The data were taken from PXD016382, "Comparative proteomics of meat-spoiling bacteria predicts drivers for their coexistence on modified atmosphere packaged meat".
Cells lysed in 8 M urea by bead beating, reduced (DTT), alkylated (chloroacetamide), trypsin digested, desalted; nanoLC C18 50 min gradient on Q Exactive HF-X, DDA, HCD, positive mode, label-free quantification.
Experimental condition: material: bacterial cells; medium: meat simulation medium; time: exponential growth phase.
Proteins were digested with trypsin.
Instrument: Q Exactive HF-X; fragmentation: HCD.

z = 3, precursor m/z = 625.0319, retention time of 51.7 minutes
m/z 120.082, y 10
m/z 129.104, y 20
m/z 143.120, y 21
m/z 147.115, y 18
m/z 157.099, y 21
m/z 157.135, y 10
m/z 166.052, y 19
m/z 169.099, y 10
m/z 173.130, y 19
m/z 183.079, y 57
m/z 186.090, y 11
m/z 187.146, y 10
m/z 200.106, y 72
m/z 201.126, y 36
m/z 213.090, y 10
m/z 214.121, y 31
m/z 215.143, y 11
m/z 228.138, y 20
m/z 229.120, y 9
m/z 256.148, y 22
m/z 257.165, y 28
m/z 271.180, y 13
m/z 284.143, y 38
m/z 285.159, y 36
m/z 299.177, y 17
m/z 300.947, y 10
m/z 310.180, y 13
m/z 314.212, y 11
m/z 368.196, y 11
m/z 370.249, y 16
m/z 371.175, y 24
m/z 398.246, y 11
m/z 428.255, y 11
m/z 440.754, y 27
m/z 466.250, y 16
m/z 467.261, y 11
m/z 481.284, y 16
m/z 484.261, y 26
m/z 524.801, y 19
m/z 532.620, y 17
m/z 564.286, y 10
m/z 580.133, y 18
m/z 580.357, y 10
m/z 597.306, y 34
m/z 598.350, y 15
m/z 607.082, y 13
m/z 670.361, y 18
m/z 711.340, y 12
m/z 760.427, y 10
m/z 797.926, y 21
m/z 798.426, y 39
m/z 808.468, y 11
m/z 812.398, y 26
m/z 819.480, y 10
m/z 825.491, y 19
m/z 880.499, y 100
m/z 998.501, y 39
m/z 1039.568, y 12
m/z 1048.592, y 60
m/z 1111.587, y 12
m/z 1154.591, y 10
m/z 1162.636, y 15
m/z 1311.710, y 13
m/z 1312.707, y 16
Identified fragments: y1 = 147.115, y6 = 670.361, y8 = 880.499, y8++ = 440.754, y10 = 1048.592, y10++ = 524.801, y11 = 1162.636, b2 = 157.099, b3 = 214.121, b4 = 285.159, b5 = 398.246, b9 = 825.491, b6-H2O = 481.284, b7-H2O = 580.357, b9-NH3 = 808.468, a2 = 129.104, a4 = 257.165, a5 = 370.249, internal GGA = 186.090, internal GGAI = 299.177, internal ITV = 314.212, internal TVLN = 428.255, internal PITHD = 564.286
First choice: VGGAITVLNPAPITHDLGK [99%]
PTMs: none; Elemental formula: C84H141N23O25; Precursor error: +14.4 ppm; Share of listed intensity explained: 40%; From protein: Ribokinase (rbsK, A0AB35FYT2); Protein positions: 154-172; Organism: Leuconostoc gelidum; Residues the ladder does not order: V1-G2, T6-L8, P10-A11, P12-I13, T14-G18